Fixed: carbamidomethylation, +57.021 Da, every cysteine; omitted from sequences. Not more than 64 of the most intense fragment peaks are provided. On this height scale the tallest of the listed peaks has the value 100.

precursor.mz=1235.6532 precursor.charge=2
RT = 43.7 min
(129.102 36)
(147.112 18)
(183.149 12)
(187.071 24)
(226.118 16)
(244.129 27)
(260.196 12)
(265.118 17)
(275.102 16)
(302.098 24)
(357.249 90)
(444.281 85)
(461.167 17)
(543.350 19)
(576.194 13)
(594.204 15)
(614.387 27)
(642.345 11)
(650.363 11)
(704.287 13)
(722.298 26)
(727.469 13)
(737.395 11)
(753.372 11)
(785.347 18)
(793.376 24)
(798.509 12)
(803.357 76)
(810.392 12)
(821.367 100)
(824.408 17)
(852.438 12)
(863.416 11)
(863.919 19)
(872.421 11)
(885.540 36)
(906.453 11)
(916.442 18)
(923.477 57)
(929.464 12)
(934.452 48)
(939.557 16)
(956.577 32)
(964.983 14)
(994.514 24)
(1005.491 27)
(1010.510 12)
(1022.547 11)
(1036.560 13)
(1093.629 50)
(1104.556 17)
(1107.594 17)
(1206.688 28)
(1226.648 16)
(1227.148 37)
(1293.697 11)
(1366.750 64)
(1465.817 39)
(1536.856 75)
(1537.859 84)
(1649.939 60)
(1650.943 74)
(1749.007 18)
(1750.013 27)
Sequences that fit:
1) EYGEDKVIAVCIHASALAVSPLK [99%]
Modified residues: only the fixed ones | Theoretical neutral mass: 2469.2937 Da | Error: -0.8 ppm | Matched intensity: 82% | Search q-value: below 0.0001 | Measured neutral mass: 2469.292 Da
Peak assignments: 821.367 (b(7)), 357.249 (y(3)), 444.281 (y(4)), 1537.859 (y(15) iso1), 803.357 (b(7)-H2O), 1536.856 (y(15)), 1650.943 (y(16) iso1), 1366.750 (y(13)), 1649.939 (y(16)), 1093.629 (y(11)), 934.452 (b(8)), 1465.817 (y(14)), 1227.148 (prec-NH3^2+), 885.540 (y(9)), 129.102 (y(1)-H2O), 956.577 (y(10)), 1005.491 (b(9)), 244.129 (int. DK), 1750.013 (y(17) iso1), 614.387 (y(6)), 722.298 (b(6)), 793.376 (a(7)), 187.071 (int. GE), 302.098 (int. GED), 863.919 (b(16)-H2O^2+ iso1), 543.350 (y(5)), 916.442 (b(8)-H2O), 147.112 (y(1)), 1749.007 (y(17)), 1104.556 (b(10)), 265.118 (a(2)), 461.167 (b(4)-H2O), 275.102 (b(2)-H2O), 939.557 (y(10)-NH3), 1226.648 (prec-H2O^2+), 594.204 (b(5)), 576.194 (b(5)-H2O), 704.287 (b(6)-H2O), 727.469 (y(7)), 798.509 (y(8)), 260.196 (y(2)), 863.416 (b(16)-H2O^2+), 872.421 (b(16)^2+), 906.453 (a(8))

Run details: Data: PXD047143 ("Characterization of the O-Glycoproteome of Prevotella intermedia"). The material is from Prevotella intermedia ATCC 25611 = DSM 20706. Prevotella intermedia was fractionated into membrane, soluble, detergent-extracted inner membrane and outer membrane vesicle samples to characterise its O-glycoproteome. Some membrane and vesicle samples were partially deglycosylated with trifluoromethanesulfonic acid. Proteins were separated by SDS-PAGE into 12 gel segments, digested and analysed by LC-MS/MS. Cells lysed and fractionated; SDS-PAGE into 12 gel segments, in-gel trypsin digestion; Dionex UHPLC with Orbitrap Fusion Lumos, FAIMS, HCD/CID/ETD/EThcD. Sample details: strain: ATCC 25611. Digest: trypsin. For these measurements the instrument was Orbitrap Fusion Lumos.